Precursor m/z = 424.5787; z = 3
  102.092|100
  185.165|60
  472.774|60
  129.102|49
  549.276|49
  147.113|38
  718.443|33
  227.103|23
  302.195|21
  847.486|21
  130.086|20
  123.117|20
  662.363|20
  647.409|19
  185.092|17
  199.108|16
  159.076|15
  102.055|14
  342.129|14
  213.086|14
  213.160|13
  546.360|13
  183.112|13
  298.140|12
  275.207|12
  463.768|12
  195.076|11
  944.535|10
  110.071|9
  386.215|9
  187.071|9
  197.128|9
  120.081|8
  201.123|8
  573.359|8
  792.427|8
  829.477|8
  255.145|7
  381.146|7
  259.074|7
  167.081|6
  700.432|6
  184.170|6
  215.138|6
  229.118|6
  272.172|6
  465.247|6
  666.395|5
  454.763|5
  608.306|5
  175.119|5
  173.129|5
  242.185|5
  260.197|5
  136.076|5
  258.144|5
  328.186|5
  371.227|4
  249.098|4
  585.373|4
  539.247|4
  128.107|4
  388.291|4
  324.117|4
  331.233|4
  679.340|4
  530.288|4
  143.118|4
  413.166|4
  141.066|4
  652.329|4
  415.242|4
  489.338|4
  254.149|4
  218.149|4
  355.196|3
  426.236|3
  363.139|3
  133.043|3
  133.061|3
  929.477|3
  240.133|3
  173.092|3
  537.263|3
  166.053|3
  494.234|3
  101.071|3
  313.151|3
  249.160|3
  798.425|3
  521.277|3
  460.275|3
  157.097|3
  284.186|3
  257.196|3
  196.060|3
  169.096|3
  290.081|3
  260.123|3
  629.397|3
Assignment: VLDPEATGTIKK
Probability: 0.99
Modified residues: none
Elemental formula: C56H98N14O19
Precursor error: +0.8 ppm
Share of listed intensity explained: 43%
Bond coverage: 10 of 11
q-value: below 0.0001
Protein match: Myosin regulatory light chain 2, skeletal muscle isoform B (mylpfb, Q66I73)
Residues: 107-118
Fragment assignments: immonium E at 102.055; y1-H2O+ at 129.102; y1-NH3+ at 130.086; y1+ at 147.113; a2+ at 185.165; b2+ at 213.160; y2-H2O+ at 257.196; int(TGT) at 260.123; y2+ at 275.207; int(PEA) at 298.140; int(DPE-H2O) at 324.117; b3+ at 328.186; int(DPE) at 342.129; y3+ at 388.291; int(DPEA) at 413.166; y8-H2O++ at 415.242; y9-H2O++ at 463.768; y9++ at 472.774; y4+ at 489.338; y10-H2O++ at 521.277; y10++ at 530.288; y5+ at 546.360; y6-H2O+ at 629.397; y6+ at 647.409; y7-H2O+ at 700.432; y7+ at 718.443; y8-H2O+ at 829.477; y8+ at 847.486; y9+ at 944.535

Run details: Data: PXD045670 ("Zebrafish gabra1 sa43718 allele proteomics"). Sampled organism(s): Danio rerio. Sample conditions: material: whole brain homogenate. Protein cleavage by trypsin. Spectra were acquired on Q Exactive.